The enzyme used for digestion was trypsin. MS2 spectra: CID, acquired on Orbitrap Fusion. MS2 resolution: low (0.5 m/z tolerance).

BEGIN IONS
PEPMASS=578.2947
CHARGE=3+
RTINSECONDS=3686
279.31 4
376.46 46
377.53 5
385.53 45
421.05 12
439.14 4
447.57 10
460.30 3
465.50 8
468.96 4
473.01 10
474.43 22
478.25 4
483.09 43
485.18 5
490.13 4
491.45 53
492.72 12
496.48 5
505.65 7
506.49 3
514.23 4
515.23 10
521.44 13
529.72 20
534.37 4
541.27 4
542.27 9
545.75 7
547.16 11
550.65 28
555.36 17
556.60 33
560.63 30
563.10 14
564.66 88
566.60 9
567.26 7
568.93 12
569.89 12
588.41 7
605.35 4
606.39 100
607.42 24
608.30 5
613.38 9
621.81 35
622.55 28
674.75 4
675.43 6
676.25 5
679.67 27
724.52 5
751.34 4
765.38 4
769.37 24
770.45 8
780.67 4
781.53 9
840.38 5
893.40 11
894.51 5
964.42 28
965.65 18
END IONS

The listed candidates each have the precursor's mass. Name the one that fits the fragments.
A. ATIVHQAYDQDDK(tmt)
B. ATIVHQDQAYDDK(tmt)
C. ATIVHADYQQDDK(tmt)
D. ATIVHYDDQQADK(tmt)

Option B: ATIVHQDQAYDDK(tmt). The counts of b and y ions that match are 12 for A, 20 for B, 10 for C and 9 for D.

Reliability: 0.99
Peak assignments:
376.46 y1
491.45 y2
606.39 y3
769.37 y4
840.38 y5
421.05 y5(2+)
542.27 y7(2+)
724.52 y10(2+)
765.38 b7
893.40 b8
447.57 b8(2+)
964.42 b9
483.09 b9(2+)
564.66 b10(2+)
621.81 b11(2+)
679.67 b12(2+)
588.41 y3-H2O
385.53 y4(2+) or b4
377.53 y1 isotope
607.42 y3 isotope
770.45 y4 isotope
894.51 b8 isotope